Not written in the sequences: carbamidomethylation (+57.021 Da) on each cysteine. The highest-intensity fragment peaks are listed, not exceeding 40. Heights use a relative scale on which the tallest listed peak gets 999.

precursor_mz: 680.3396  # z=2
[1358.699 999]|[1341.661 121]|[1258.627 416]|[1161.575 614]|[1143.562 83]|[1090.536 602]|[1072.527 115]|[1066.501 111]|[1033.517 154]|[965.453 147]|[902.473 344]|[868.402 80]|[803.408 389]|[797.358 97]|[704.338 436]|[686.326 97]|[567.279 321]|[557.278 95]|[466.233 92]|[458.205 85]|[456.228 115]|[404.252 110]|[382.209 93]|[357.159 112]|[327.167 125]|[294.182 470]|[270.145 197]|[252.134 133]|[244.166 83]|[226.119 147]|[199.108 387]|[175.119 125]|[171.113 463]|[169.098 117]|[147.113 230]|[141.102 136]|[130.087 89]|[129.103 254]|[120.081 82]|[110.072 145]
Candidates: {"TPAGMVVHTGDFK": "99%"}
Precursor mass error: -0.5 ppm | Explained intensity: 79% | Taxon: Streptomyces rimosus | Neutral mass: 1358.665 Da
Peak labels:
[1358.699 999] none|[1341.661 121] none|[1258.627 416] y12|[1161.575 614] y11|[1143.562 83] y11-H2O|[1090.536 602] y10|[1072.527 115] y10-H2O|[1066.501 111] b11|[1033.517 154] y9|[965.453 147] none|[902.473 344] y8|[868.402 80] none|[803.408 389] y7|[797.358 97] none|[704.338 436] y6|[686.326 97] y6-H2O|[567.279 321] y5|[557.278 95] b6|[466.233 92] y4|[458.205 85] b5|[456.228 115] internal PAGMV|[404.252 110] none|[382.209 93] none|[357.159 112] internal PAGM|[327.167 125] b4|[294.182 470] y2|[270.145 197] b3|[252.134 133] b3-H2O|[244.166 83] none|[226.119 147] internal PAG|[199.108 387] b2|[175.119 125] none|[171.113 463] a2|[169.098 117] internal PA|[147.113 230] y1|[141.102 136] internal PA-CO|[130.087 89] y1-NH3|[129.103 254] y1-H2O|[120.081 82] imm F|[110.072 145] imm H

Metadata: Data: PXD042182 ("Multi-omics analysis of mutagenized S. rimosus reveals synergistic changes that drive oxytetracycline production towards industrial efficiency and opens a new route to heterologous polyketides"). The sample was obtained from Streptomyces rimosus subsp. rimosus. Enzyme used for proteolysis: trypsin. Acquisition instrument: Q Exactive HF. Where isotope peaks gave a fragment's charge, it was converted to its singly charged m/z.